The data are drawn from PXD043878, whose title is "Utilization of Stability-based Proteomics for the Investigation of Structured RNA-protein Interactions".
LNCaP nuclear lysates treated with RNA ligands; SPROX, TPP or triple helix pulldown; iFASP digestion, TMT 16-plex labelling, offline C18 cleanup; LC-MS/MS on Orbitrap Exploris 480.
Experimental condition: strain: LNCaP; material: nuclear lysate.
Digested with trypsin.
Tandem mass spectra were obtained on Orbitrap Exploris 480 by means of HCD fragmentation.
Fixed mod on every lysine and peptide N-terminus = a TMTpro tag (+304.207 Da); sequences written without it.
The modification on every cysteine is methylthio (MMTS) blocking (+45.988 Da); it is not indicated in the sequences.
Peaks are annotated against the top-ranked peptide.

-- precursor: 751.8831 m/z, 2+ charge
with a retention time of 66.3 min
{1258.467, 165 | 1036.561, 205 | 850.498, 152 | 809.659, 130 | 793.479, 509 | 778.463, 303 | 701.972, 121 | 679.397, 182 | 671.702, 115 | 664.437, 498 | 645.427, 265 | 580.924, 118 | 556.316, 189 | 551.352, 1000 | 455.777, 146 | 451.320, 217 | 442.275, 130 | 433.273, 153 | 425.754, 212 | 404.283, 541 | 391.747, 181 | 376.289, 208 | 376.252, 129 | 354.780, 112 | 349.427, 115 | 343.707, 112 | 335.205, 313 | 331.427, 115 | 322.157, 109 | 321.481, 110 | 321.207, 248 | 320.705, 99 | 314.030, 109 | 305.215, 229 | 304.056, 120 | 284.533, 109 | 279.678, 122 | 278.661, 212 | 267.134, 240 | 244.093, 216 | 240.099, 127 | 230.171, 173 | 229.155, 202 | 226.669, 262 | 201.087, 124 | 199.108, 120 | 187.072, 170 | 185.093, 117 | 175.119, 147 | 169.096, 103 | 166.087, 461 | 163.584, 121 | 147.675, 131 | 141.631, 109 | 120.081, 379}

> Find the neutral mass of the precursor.
(m/z − 1.00728) × 2 = 1501.752 Da.

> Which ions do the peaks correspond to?
ion	m/z
y1	166.087
y2	267.134
b1	404.283
b2	551.352
b3	664.437
b4	793.479
b5	850.498
b7	1036.561
a1	376.289
int. GAD	244.093
Imm-F	120.081
whole tag	305.215

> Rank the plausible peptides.
VFIEGADAETF
Reliability: 0.99
Alternatives: nothing close

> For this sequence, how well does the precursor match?
Since the calculated m/z is 751.8885, the error works out to -7.2 ppm.

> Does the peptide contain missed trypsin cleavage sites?
Missed sites: 0.